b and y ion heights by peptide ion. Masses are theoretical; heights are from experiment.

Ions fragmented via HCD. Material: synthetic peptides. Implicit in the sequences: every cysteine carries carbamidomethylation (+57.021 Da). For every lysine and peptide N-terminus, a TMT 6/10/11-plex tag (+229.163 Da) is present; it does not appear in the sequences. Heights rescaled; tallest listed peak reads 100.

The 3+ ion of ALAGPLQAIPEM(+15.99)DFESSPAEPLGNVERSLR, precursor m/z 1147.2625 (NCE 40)
175.119(39) [y1]
266.172(3) [y4²⁺]
288.203(5) [y2]
301.207(80) [b1]
375.235(16) [y3]
414.291(67) [b2]
465.759(3) [y8²⁺]
485.328(59) [b3]
531.336(10) [y4]
542.350(100) [b4]
570.828(31) [y10²⁺]
635.349(3) [y11²⁺]
639.403(5) [b5]
660.379(3) [y5]
719.394(12) [y13²⁺]
752.487(39) [b6]
762.910(5) [y14²⁺]
806.426(8) [y15²⁺]
870.947(2) [y16²⁺]
880.545(46) [b7]
944.482(15) [y17²⁺]
951.582(59) [b8]
1064.667(30) [b9]
1140.648(13) [y10]
1437.781(5) [y13]

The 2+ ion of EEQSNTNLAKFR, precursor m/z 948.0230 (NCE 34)
175.119(66) [y1]
322.187(26) [y2]
359.213(100) [b1]
488.255(91) [b2]
539.832(3) [y7²⁺]
596.854(3) [y8²⁺]
616.314(55) [b3]
640.370(8) [y9²⁺]
679.445(17) [y3]
703.346(23) [b4]
704.399(28) [y10²⁺]
750.482(25) [y4]
768.920(42) [y11²⁺]
787.433(34) [b10²⁺]
817.389(20) [b5]
860.967(37) [b11²⁺]
863.566(15) [y5]
977.609(18) [y6]
1032.479(17) [b7]
1078.657(15) [y7]
1145.564(12) [b8]
1192.700(15) [y8]
1216.601(9) [b9]
1279.732(25) [y9]
1407.791(18) [y10]
1536.833(15) [y11]
1573.859(3) [b10]
1720.927(12) [b11]

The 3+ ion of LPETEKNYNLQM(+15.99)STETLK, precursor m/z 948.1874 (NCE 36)
343.254(100) [b1]
376.276(46) [y1]
440.307(2) [b2]
489.360(19) [y2]
569.350(10) [b3]
578.853(6) [b6²⁺]
590.407(29) [y3]
635.874(14) [b7²⁺]
670.397(3) [b4]
717.406(13) [b8²⁺]
719.450(18) [y4]
774.427(45) [b9²⁺]
799.440(8) [b5]
820.498(19) [y5]
830.969(24) [b10²⁺]
894.998(36) [b11²⁺]
907.530(31) [y6]
968.516(3) [b12²⁺]
1012.032(1) [b13²⁺]
1022.561(2) [y13²⁺]
1054.565(7) [y7]
1087.082(1) [y14²⁺]
1127.077(3) [b15²⁺]
1137.606(4) [y15²⁺]
1156.698(2) [b6]
1177.601(3) [b16²⁺]
1182.624(6) [y8]
1202.128(4) [y16²⁺]
1234.143(2) [b17²⁺]
1250.654(18) [y17²⁺]
1270.741(4) [b7]
1295.708(3) [y9]
1409.751(2) [y10]
1433.804(2) [b8]
1547.847(4) [b9]
1660.931(2) [b10]
1788.990(2) [b11]

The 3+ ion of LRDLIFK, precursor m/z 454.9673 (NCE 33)
250.181(9) [b2²⁺]
262.176(5) [y2²⁺]
307.695(73) [b3²⁺]
343.254(2) [b1]
364.237(15) [b4²⁺]
376.276(42) [y1]
420.779(13) [b5²⁺]
494.313(7) [b6²⁺]
510.824(2) [y6²⁺]
523.344(100) [y2]
614.382(4) [b3]
636.428(16) [y3]
727.466(3) [b4]
749.512(18) [y4]
840.550(4) [b5]
864.539(3) [y5]
987.619(2) [b6]

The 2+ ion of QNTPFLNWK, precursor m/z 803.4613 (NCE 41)
358.229(89) [b1]
376.276(96) [y1]
472.272(100) [b2]
562.355(52) [y2]
573.319(68) [b3]
676.398(60) [y3]
817.441(38) [b5]
930.525(13) [b6]
1033.603(35) [y6]
1044.568(19) [b7]

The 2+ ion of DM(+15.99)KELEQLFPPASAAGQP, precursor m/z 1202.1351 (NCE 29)
244.129(2) [y2]
301.151(1) [y3]
345.197(6) [b1]
530.257(1) [y6]
698.347(8) [y8]
795.400(100) [y9]
804.939(65) [b9²⁺]
853.465(14) [b10²⁺]
937.510(12) [b12²⁺]
942.468(5) [y10]
978.533(2) [b4]
981.026(8) [b13²⁺]
1016.545(11) [b14²⁺]
1052.063(18) [b15²⁺]
1080.574(11) [b16²⁺]
1091.617(3) [b5]
1144.604(56) [b17²⁺]
1220.660(5) [b6]
1348.718(5) [b7]
1461.802(14) [b8]
1608.871(60) [b9]

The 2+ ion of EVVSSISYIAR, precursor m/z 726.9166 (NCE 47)
175.119(83) [y1]
246.156(13) [y2]
359.213(100) [b1]
458.281(58) [b2]
522.303(6) [y4]
557.350(30) [b3]
609.336(5) [y5]
644.382(24) [b4]
722.420(2) [y6]
731.414(28) [b5]
809.452(2) [y7]
844.498(5) [b6]
896.484(4) [y8]
931.530(6) [b7]
995.552(3) [y9]
1094.620(3) [y10]

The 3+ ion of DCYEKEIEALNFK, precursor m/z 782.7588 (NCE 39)
345.197(53) [b1]
376.276(90) [y1]
505.228(23) [b2]
523.344(48) [y2]
577.799(23) [b5²⁺]
637.387(73) [y3]
642.321(100) [b6²⁺]
668.291(15) [b3]
698.863(42) [b7²⁺]
750.471(53) [y4]
763.384(91) [b8²⁺]
775.471(16) [y9²⁺]
797.334(29) [b4]
798.903(51) [b9²⁺]
821.508(34) [y5]
839.993(5) [y10²⁺]
855.445(19) [b10²⁺]
912.466(28) [b11²⁺]
921.524(5) [y11²⁺]
950.551(27) [y6]
986.000(8) [b12²⁺]
1001.540(11) [y12²⁺]
1063.635(11) [y7]
1192.677(8) [y8]
1283.634(6) [b6]

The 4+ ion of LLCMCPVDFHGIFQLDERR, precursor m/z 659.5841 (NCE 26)
166.114(3) [y2²⁺]
175.119(7) [y1]
230.635(9) [y3²⁺]
331.220(4) [y2]
343.254(5) [b1]
408.720(5) [y6²⁺]
424.227(4) [y10³⁺]
456.338(18) [b2]
460.263(7) [y3]
473.249(3) [y11³⁺]
511.592(3) [y12³⁺]
544.615(1) [y13³⁺]
567.307(14) [y9²⁺]
576.965(16) [y14³⁺]
616.369(54) [b3]
630.309(3) [y15³⁺]
635.836(13) [y10²⁺]
709.370(33) [y11²⁺]
747.409(43) [b4]
766.884(41) [y12²⁺]
816.432(19) [y6]
864.944(100) [y14²⁺]
907.440(22) [b5]
910.448(1) [b13²⁺]
944.960(11) [y15²⁺]
1010.480(2) [y16²⁺]
1088.533(2) [b16²⁺]
1218.588(3) [b8]
1270.665(2) [y10]
1365.657(1) [b9]

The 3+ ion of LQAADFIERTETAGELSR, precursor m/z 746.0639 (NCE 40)
175.119(56) [y1]
262.151(9) [y2]
343.254(34) [b1]
375.235(28) [y3]
471.313(28) [b2]
504.278(2) [y4]
542.350(21) [b3]
560.291(17) [y10²⁺]
561.299(14) [y5]
613.387(15) [b4]
624.813(2) [y11²⁺]
632.336(16) [y6]
637.359(5) [b9²⁺]
681.355(3) [y12²⁺]
687.883(2) [b10²⁺]
728.414(100) [b5]
733.384(30) [y7]
752.404(6) [b11²⁺]
754.889(56) [y13²⁺]
802.928(5) [b12²⁺]
812.402(4) [y14²⁺]
838.446(5) [b13²⁺]
847.921(3) [y15²⁺]
862.427(15) [y8]
866.957(13) [b14²⁺]
875.482(38) [b6]
883.439(7) [y16²⁺]
931.478(25) [b15²⁺]
947.469(10) [y17²⁺]
963.474(30) [y9]
988.020(3) [b16²⁺]
988.567(13) [b7]
1031.536(9) [b17²⁺]
1117.609(8) [b8]

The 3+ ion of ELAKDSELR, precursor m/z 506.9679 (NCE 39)
175.119(52) [y1]
288.203(87) [y2]
359.213(16) [b1]
450.800(6) [b4²⁺]
472.297(10) [b2]
504.278(39) [y4]
508.313(65) [b5²⁺]
524.303(6) [y7²⁺]
543.334(6) [b3]
551.829(26) [b6²⁺]
580.845(13) [y8²⁺]
616.350(100) [b7²⁺]
672.892(26) [b8²⁺]

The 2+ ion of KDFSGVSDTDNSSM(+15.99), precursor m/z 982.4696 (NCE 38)
166.053(41) [y1]
253.085(36) [y2]
340.117(7) [y3]
587.428(21) [b1]
590.342(18) [b7²⁺]
647.856(100) [b8²⁺]
698.380(12) [b9²⁺]
702.455(48) [b2]
755.893(96) [b10²⁺]
812.915(37) [b11²⁺]
849.523(10) [b3]
856.431(9) [b12²⁺]
899.947(3) [b13²⁺]
936.555(14) [b4]
993.577(25) [b5]
1092.645(16) [b6]
1179.677(6) [b7]
1294.704(17) [b8]
1510.779(7) [b10]

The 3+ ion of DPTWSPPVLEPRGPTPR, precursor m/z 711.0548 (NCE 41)
175.119(19) [y1]
272.172(10) [y2]
342.201(1) [y6²⁺]
345.197(100) [b1]
373.219(1) [y3]
390.727(63) [y7²⁺]
442.250(6) [b2]
470.272(4) [y4]
511.791(1) [y9²⁺]
527.294(23) [y5]
543.298(26) [b3]
561.325(1) [y10²⁺]
609.851(6) [y11²⁺]
658.378(28) [y12²⁺]
701.894(9) [y13²⁺]
729.377(16) [b4]
780.448(12) [y7]
794.933(3) [y14²⁺]
816.409(29) [b5]
831.446(1) [b13²⁺]
845.457(3) [y15²⁺]
893.984(21) [y16²⁺]
909.490(2) [y8]
1022.574(1) [y9]
1109.583(1) [b8]
1218.695(2) [y11]
1315.748(3) [y12]
1402.780(2) [y13]

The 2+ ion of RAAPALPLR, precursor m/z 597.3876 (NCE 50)
175.119(100) [y1]
288.203(4) [y2]
313.203(19) [b4²⁺]
348.721(14) [b5²⁺]
369.237(25) [y7²⁺]
385.256(12) [y3]
386.271(20) [b1]
457.308(3) [b2]
498.340(2) [y4]
528.346(7) [b3]
569.377(3) [y5]
625.398(10) [b4]
666.430(9) [y6]
696.435(23) [b5]
737.467(5) [y7]
808.504(7) [y8]
809.519(8) [b6]